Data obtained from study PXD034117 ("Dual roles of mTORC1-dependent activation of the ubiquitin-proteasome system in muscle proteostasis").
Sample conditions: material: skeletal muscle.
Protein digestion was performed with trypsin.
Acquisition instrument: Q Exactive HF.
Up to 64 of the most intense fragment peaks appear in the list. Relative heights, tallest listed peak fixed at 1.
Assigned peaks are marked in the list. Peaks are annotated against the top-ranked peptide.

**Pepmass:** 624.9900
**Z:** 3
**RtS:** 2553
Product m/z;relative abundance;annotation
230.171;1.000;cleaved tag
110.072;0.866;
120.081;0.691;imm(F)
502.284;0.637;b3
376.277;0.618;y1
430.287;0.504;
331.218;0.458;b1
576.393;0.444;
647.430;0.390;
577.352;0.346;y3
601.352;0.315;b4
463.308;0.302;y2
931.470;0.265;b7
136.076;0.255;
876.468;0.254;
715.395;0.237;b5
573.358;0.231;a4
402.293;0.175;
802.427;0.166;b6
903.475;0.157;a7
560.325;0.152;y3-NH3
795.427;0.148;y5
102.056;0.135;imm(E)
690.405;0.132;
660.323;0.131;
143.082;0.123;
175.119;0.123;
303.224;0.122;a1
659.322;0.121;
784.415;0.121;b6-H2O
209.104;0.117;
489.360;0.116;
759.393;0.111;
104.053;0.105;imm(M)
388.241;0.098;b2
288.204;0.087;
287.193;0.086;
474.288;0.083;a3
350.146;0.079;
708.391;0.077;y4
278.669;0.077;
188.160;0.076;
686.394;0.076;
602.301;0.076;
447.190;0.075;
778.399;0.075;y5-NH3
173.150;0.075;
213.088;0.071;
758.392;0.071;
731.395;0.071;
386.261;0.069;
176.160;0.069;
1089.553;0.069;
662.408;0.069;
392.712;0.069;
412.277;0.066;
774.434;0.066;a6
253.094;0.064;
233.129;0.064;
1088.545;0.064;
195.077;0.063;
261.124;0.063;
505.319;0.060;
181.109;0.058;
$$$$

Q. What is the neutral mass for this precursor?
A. 1871.948 Da, where the mass equals 3 times (m/z − 1.00728).

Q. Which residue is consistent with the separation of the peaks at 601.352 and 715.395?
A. gap=114.043; residue=asparagine (N); residue mass=114.043

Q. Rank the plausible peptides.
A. (tmt)-TGNVNSEFSMNSK(tmt) (0.99)